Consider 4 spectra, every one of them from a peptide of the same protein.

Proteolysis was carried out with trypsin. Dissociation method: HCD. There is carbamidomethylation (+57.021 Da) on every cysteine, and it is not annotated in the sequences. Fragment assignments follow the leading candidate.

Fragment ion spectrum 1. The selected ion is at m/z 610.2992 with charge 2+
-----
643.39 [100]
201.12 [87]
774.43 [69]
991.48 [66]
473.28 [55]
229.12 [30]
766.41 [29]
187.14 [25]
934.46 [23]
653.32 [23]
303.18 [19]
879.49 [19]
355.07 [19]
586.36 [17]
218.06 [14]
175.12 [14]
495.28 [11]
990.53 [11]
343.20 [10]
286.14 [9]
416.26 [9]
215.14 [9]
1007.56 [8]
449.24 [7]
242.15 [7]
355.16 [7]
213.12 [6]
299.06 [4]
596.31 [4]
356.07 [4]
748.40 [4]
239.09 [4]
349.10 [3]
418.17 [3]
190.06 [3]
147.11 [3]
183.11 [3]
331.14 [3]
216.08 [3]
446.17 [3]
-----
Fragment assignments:
y1 175.12
y3 303.18
y4 416.26
y5 473.28
y6 586.36
y7 643.39
y8 774.43
y9 934.46
y10 991.48
b2 229.12
b4 446.17
a2 201.12
a4 418.17
internal GC-CO 190.06
internal GC 218.06
internal LGA 242.15
internal LGC 331.14
internal GCM 349.10
First choice: DLGCMGIGLGAR (confidence 99%)

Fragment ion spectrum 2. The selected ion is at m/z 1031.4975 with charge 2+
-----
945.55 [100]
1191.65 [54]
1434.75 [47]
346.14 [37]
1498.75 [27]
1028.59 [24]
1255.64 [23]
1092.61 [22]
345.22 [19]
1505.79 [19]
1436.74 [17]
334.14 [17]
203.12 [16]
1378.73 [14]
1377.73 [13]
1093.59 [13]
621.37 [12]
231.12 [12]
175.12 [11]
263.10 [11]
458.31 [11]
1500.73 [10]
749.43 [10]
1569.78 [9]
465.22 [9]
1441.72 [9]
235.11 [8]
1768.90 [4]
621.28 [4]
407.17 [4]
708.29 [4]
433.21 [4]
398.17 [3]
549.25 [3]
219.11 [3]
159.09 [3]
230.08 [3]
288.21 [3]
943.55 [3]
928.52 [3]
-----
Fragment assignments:
y1 175.12
y2 288.21
y3 345.22
y4 458.31
y5 621.37
y6 749.43
y8 945.55
y10 1255.64
y11 1441.72
y12 1498.75
y13 1569.78
b2 231.12
b3 346.14
b6 621.28
y8-NH3 928.52
y9-CH4SO 1028.59
y10-CH4SO 1191.65
y11-CH4SO 1377.73
y12-CH4SO 1434.75
y13-CH4SO 1505.79
a2 203.12
internal FA 219.11
internal DF-CO 235.11
internal DF 263.10
internal DFA 334.14
internal GWY 407.17
internal VDFA 433.21
imm(W) 159.09
y11-CH4SO 13C 1378.73
First choice: MVDFAGWYM(ox)PVQYIGLR (confidence 99%)

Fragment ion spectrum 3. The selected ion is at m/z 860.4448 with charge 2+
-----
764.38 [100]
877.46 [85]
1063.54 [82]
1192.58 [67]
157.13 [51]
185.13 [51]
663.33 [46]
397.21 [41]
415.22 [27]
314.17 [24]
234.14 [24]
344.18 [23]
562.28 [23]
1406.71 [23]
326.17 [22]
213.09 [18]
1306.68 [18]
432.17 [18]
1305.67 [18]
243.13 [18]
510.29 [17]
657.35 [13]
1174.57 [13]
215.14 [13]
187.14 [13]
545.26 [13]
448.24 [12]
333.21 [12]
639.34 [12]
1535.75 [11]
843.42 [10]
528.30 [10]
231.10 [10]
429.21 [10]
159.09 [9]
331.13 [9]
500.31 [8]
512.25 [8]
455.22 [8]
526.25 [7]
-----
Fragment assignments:
y2 234.14
y3 333.21
y4 448.24
y5 562.28
y6 663.33
y7 764.38
y8 877.46
y9 1063.54
y10 1192.58
y11 1305.67
y12 1406.71
y13 1535.75
b2 185.13
b3 314.17
b4 415.22
b5 528.30
b6 657.35
b7 843.42
y5-NH3 545.26
y10-H2O 1174.57
b4-H2O 397.21
b5-H2O 510.29
b6-H2O 639.34
a2 157.13
a5 500.31
internal TL-CO 187.14
internal ET-H2O 213.09
internal TL 215.14
internal ET 231.10
internal LE 243.13
internal LET-H2O 326.17
internal TND 331.13
internal LET 344.18
internal LEW 429.21
internal TTND 432.17
imm(W) 159.09
y11 13C 1306.68
First choice: ALETLEWLTTNDVSK (confidence 99%)

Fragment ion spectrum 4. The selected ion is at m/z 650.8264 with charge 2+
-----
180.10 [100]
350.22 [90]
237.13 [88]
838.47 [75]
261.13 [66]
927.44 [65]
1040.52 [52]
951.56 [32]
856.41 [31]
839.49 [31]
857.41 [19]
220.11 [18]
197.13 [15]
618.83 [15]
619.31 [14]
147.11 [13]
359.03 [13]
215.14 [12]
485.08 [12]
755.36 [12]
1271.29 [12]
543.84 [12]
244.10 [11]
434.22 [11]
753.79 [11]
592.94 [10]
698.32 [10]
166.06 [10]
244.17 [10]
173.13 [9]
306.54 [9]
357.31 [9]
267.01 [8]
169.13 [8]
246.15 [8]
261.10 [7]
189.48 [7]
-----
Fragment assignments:
y1 147.11
y4 434.22
y7 755.36
y9 927.44
y10 1040.52
b2 261.13
b2-CH4SO 197.13
parent-CH4SO++ 618.83
First choice: IM(ox)IATTGYTGEK (confidence 99%)

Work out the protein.
Aminomethyltransferase (gcvT, Q6MQ03, Bdellovibrio bacteriovorus).

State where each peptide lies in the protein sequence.
MVDFAGWYMPVQYIGLR (17-33), ALETLEWLTTNDVSK (61-75), IMIATTGYTGEK (180-191), DLGCMGIGLGAR (215-226).

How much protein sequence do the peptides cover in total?
Residues covered: 56; residues in the protein: 360; coverage: 16%.